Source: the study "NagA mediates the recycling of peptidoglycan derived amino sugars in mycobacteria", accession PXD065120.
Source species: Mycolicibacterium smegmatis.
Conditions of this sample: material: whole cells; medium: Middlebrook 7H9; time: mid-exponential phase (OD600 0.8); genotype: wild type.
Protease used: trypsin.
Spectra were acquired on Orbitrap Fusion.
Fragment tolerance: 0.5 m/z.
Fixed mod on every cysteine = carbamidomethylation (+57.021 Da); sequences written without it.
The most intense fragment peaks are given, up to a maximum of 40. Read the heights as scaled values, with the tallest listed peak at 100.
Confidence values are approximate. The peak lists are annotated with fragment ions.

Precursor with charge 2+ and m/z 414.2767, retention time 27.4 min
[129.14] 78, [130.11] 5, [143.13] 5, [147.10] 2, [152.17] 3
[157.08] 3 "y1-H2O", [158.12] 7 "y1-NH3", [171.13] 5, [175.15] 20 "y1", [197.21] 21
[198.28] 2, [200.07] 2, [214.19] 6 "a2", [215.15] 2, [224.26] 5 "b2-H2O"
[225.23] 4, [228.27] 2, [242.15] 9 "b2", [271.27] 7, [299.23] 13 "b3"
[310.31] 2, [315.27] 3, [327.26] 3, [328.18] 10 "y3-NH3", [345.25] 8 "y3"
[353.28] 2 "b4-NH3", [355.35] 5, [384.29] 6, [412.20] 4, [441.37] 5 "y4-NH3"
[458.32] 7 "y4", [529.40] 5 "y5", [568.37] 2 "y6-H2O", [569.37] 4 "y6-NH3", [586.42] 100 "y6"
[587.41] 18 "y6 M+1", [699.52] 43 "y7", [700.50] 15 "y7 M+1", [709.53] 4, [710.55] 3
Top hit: KIGAIGIR
Assignment confidence: highly likely, 90%
Other possibilities: none found
Formula: C37H70N12O9
Error: -0.0 ppm
Observed mass: 826.539 Da
Order not fixed by the main ion series: G6-I7